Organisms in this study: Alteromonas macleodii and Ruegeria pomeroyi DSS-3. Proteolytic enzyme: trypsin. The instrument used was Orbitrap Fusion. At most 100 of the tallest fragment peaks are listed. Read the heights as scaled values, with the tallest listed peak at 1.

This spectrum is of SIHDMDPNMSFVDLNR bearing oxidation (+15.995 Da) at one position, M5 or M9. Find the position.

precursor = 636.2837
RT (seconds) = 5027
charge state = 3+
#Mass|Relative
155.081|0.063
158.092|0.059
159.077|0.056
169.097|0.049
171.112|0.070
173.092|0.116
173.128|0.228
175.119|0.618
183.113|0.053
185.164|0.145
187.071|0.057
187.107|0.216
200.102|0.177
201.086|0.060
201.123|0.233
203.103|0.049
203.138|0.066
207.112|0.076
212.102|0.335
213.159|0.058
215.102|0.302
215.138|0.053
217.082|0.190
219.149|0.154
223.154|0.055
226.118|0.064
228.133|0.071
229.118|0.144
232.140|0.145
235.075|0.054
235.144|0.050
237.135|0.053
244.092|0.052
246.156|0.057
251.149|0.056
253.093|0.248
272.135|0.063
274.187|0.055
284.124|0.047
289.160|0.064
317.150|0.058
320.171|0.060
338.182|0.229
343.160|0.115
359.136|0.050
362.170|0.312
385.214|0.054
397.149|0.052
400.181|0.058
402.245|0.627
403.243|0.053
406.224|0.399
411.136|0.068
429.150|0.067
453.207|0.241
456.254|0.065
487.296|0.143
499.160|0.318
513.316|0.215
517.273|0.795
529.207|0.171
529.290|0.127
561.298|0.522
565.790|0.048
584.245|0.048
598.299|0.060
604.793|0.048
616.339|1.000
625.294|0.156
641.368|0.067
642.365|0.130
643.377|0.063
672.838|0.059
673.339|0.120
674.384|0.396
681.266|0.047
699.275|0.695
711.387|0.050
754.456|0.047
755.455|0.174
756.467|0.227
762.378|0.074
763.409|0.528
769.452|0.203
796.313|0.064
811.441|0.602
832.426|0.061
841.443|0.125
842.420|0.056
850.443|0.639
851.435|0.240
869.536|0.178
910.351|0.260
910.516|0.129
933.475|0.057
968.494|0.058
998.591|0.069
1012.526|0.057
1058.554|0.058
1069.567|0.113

Modification at M9 explains b5+ at 584.245, y10++ at 604.793 and b6+ at 699.275; modification at M5 does not. Answer: M9 (SIHDMDPNM(ox)SFVDLNR).

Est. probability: 99%
Peak annotations: {"158.092": "y1-NH3+", "173.128": "a2+", "175.119": "y1+", "183.113": "b2-H2O+", "201.123": "b2+", "272.135": "y2-NH3+", "289.160": "y2+", "320.171": "b3-H2O+", "338.182": "b3+", "343.160": "internal DLN", "359.136": "internal PNM(ox)", "385.214": "y3-NH3+", "402.245": "y3+", "453.207": "b4+", "499.160": "internal HDMD", "517.273": "y4+", "529.207": "b9++", "584.245": "b5+", "604.793": "y10++", "616.339": "y5+", "681.266": "b6-H2O+", "699.275": "b6+", "763.409": "y6+", "832.426": "y7-H2O+", "850.443": "y7+", "933.475": "y8-CH4SO+"}
Probably co-isolated: DVFVHISAVER (2+, m/z 636.34): b2+ 215.102, b3+ 362.170, y5+ 561.298, b5+ 598.299, y6+ 674.384, y7+ 811.441